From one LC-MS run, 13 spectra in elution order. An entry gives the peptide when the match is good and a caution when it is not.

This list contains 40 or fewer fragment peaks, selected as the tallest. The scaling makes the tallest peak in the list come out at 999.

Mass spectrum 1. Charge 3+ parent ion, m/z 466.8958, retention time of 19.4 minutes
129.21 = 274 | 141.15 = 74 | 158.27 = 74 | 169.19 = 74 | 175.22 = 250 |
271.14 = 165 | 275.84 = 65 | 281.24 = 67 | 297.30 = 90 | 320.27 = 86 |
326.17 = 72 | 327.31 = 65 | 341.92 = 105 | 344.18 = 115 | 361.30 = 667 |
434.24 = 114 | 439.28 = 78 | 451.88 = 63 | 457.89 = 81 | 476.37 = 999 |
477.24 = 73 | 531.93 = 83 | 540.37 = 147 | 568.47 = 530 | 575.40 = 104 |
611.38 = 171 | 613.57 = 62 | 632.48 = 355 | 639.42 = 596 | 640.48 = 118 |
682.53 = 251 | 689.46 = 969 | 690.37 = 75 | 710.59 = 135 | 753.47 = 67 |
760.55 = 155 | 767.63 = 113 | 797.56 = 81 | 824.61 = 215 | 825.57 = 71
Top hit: GGRPAEAAGGVN[Deamidated]GER 0.99
Mass error: +0.6 ppm; Bonds covered: 9 of 14
Marked peaks:
ion	m/z
y1-NH3	158.27
y1	175.22
b7++	320.27
y3	361.30
b5	439.28
y4	476.37
y4 M+1	477.24
b6	568.47
y5	575.40
y6	632.48
b7	639.42
b7 M+1	640.48
y7	689.46
y7 M+1	690.37
b8	710.59
y8	760.55
b9	767.63
b10	824.61
b10 M+1	825.57

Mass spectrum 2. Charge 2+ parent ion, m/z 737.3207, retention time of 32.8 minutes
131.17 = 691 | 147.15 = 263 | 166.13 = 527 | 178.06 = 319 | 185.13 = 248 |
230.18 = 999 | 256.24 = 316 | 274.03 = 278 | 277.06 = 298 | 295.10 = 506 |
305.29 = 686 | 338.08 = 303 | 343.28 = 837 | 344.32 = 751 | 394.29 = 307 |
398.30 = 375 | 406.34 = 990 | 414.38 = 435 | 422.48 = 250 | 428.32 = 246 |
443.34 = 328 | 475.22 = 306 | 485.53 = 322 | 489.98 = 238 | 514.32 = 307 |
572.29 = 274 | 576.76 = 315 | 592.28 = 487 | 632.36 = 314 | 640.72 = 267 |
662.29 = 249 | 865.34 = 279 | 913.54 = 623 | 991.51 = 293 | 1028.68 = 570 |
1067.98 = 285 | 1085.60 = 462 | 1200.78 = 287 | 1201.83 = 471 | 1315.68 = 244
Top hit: ASDN[Deamidated]GDGTYSVTGTK 0.98
Mass error: +0.1 ppm; Bonds covered: 9 of 14
Marked peaks:
ion	m/z
a2	131.17
y1	147.15
b3-H2O	256.24
b3	274.03
y3	305.29
y4	406.34
b5-H2O	428.32
y6	592.28
b9-NH3	865.34
y9	913.54
y10	1028.68
y11	1085.60
y12	1200.78
y13	1315.68

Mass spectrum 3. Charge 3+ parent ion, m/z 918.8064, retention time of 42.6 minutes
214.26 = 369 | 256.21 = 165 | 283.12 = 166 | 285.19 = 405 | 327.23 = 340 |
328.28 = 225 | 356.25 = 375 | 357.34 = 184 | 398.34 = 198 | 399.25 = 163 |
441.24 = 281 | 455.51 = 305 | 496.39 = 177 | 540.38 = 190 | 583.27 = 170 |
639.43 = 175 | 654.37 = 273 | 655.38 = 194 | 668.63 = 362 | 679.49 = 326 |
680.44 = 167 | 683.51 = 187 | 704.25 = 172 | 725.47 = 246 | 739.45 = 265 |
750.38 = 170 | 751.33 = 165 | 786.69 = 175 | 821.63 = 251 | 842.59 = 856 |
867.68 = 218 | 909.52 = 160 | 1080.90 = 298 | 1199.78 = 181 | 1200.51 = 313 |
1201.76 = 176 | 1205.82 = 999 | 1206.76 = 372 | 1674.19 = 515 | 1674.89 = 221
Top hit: no peptide assigned

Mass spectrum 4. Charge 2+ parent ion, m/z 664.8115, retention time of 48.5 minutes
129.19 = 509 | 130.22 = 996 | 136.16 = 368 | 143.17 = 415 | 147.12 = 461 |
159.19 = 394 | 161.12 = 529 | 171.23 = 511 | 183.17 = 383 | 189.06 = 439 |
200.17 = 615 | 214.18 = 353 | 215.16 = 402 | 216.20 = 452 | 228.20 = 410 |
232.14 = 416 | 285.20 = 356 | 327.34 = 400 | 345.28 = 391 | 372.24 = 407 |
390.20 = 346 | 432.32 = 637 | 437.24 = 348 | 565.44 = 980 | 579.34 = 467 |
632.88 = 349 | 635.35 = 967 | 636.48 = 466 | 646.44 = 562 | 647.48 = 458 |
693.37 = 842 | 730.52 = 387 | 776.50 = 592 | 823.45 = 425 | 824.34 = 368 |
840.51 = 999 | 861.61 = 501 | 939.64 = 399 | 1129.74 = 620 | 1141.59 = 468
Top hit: STGGSVFNM[Oxidation]N[Deamidated]GIK 0.80
Marked peaks:
ion	m/z
y1-H2O	129.19
y1	147.12
a2	161.12
b2	189.06
b4-H2O	285.20
b5-H2O	372.24
b5	390.20
y4	432.32
y5	579.34
y6	693.37
y7	840.51
y8	939.64

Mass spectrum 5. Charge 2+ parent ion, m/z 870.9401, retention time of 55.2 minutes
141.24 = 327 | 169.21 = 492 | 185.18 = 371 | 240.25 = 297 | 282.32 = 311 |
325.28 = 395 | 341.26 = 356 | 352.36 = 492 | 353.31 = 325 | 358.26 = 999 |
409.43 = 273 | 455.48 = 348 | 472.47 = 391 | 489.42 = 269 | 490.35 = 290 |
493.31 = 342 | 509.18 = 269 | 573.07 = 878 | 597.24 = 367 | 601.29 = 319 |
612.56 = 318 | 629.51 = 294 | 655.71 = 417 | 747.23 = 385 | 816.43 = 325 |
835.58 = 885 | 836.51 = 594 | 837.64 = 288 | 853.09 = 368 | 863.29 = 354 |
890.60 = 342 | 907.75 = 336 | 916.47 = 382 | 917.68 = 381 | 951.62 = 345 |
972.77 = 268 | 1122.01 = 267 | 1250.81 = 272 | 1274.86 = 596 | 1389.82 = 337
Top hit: APLANN[Deamidated]GSVLEQSTPNK 0.60
Marked peaks:
ion	m/z
a2	141.24
b2	169.21
b3	282.32
y3	358.26
y16++	835.58
y8	916.47
y12	1274.86

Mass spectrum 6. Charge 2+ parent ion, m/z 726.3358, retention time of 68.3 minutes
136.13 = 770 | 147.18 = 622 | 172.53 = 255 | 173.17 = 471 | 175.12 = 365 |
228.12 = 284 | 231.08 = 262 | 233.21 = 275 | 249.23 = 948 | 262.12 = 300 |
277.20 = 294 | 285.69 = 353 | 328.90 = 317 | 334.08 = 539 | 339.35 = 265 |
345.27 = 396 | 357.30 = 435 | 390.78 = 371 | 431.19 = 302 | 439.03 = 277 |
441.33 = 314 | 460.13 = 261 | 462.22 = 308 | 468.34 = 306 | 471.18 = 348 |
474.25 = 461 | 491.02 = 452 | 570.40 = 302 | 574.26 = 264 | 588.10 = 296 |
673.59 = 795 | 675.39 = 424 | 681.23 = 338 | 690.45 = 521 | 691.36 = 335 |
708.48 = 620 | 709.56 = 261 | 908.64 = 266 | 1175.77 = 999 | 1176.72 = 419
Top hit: TVQAAVDYIDNN[Deamidated]Q 0.95
Mass error: -0.4 ppm; Bonds covered: 6 of 12
Marked peaks:
ion	m/z
imm(Y)	136.13
y1	147.18
a2	173.17
y2	262.12
b3	328.90
b5	471.18
y4	491.02
b6	570.40

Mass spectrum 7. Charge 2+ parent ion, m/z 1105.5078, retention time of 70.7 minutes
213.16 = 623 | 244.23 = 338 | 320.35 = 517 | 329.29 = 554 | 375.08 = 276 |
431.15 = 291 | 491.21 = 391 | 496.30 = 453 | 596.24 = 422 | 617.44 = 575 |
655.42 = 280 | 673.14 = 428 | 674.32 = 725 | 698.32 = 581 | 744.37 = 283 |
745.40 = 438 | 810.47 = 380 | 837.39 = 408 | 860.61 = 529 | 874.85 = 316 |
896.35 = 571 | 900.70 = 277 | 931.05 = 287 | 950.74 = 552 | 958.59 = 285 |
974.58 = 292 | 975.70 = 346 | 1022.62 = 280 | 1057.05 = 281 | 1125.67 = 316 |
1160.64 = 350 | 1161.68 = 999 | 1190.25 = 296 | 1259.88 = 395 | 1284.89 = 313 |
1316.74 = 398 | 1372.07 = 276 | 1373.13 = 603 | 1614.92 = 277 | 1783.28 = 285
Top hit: FEM[Oxidation]GDAAVLVSVN[Deamidated]DGPNNTSR 0.75; or FEM[Oxidation]GDAAVLVSVNDGPNNTSR with an M+1 precursor 0.10
Deamidation and a 13C precursor both add about 1 Da.
Marked peaks under the best match:
ion	m/z
b5	596.24
y7	745.40
b8	837.39
y8	860.61
b9	950.74
y9-NH3 or y19-H2O++	958.59
y9	975.70
y11	1161.68
y16	1614.92

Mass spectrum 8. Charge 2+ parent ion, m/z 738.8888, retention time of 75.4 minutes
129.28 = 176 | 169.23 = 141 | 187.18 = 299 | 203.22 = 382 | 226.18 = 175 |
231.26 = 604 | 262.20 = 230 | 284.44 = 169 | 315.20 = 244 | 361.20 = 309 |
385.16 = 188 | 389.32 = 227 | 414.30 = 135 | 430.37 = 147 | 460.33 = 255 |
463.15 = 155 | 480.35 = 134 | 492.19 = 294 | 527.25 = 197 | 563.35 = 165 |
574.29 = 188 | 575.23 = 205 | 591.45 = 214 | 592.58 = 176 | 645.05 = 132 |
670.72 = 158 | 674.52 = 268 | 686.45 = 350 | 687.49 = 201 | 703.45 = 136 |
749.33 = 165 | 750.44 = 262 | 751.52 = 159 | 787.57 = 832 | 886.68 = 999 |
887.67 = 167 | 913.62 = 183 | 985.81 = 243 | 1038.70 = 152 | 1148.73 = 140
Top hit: GAFVSQ[Deamidated]VLPNSSAAK 0.25
Marked peaks:
ion	m/z
b2 or y1-H2O	129.28
a6	563.35
b6-NH3	574.29
b6	591.45
y7	674.52
y8	787.57
y9	886.68
y9 M+1	887.67

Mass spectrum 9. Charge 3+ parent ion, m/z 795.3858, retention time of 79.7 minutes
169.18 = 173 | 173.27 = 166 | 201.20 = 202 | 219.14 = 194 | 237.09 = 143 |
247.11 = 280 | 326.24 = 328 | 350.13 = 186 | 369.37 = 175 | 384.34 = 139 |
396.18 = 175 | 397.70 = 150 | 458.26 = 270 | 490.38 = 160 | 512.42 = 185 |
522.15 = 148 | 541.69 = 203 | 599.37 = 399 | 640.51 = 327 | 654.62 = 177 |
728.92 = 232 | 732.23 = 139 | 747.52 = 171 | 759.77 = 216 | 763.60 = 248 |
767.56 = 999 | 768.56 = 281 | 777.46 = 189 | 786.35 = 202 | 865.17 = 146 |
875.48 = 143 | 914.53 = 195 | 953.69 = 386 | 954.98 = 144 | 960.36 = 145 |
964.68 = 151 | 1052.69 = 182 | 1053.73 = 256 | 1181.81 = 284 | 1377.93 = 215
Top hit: FYM[Oxidation]VTYGEPVEVSVPVHTTGR 0.85
Mass error: -6.8 ppm; Bonds covered: 8 of 20
Marked peaks:
ion	m/z
y7++	384.34
b3	458.26
y15+++	522.15
b5-H2O or y12++	640.51
y7	767.56
y7 M+1	768.56
y17++	914.53
y9	953.69
y10	1052.69
y11	1181.81
y13	1377.93

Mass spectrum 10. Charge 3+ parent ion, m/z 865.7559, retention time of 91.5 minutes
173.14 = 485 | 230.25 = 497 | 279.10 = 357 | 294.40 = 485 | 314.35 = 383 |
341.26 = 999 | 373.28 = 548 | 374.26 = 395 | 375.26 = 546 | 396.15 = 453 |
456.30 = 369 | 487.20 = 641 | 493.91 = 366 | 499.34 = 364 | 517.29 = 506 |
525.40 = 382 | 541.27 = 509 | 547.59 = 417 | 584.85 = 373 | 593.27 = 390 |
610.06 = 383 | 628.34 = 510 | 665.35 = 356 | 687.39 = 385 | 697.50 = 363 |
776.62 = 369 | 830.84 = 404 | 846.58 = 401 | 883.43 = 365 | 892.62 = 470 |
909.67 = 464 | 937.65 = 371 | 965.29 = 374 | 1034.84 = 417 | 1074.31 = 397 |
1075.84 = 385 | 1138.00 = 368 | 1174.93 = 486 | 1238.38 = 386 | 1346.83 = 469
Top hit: TASDIYAPASGTITAVNDELSGSPEK with an M+1 precursor 0.90
Bonds covered: 8 of 25
Marked peaks:
ion	m/z
b2	173.14
y3	373.28
b4	375.26
y5	517.29
y8	846.58
y10	1075.84
y11	1174.93
y13	1346.83

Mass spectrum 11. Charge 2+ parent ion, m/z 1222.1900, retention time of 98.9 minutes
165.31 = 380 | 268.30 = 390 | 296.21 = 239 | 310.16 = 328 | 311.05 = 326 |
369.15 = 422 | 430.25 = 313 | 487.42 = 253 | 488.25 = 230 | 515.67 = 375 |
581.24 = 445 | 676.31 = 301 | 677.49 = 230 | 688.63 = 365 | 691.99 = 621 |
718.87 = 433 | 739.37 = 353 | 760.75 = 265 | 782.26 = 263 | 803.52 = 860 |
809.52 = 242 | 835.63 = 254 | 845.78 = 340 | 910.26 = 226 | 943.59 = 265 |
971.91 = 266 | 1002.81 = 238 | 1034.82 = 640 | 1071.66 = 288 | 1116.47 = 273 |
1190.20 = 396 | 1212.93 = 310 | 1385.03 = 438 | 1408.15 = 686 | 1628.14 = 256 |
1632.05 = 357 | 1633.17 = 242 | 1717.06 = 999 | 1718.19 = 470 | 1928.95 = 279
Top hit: no reliable match

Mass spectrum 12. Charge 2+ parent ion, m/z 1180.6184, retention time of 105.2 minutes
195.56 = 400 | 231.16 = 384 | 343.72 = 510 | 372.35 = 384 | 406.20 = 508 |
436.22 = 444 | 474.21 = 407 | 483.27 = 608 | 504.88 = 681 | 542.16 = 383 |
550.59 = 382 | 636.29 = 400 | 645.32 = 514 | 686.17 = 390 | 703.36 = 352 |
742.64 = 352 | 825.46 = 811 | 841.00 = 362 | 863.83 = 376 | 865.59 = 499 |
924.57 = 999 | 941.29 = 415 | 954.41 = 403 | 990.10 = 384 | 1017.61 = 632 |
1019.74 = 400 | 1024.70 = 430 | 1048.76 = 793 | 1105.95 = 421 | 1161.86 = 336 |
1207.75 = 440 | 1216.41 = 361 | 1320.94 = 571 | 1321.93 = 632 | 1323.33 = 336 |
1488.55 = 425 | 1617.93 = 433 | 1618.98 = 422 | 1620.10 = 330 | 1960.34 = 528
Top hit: AVTQAASLGQLGTITGESWAELR with an M+1 precursor 0.55
Marked peaks:
ion	m/z
b8	742.64
y9	1048.76
y10	1161.86
y15	1617.93
y15 M+1	1618.98
y19	1960.34

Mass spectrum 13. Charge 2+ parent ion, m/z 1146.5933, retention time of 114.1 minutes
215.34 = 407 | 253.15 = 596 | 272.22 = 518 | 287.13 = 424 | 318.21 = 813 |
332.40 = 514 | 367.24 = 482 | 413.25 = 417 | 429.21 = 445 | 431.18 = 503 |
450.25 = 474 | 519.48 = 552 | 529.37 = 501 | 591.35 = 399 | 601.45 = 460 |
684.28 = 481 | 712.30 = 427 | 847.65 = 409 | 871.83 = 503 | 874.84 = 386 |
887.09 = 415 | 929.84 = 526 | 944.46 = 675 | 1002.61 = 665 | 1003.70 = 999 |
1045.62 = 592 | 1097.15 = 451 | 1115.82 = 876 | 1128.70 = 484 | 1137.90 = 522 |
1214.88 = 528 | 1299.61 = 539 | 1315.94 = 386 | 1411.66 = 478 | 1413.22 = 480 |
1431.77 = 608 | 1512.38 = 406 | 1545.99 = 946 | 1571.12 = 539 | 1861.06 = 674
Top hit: FGIISDLDDTVIQSDVTSLPR with an M+1 precursor 0.99
Bonds covered: 8 of 20
Marked peaks:
ion	m/z
y2	272.22
b3	318.21
y3-H2O	367.24
b4-H2O	413.25
b4	431.18
y9	1002.61
y10	1115.82
y11	1214.88
y12	1315.94
y14	1545.99
y17	1861.06

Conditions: Digested with trypsin. Peptides were fragmented with HCD. Fragment tolerance: 0.5 m/z.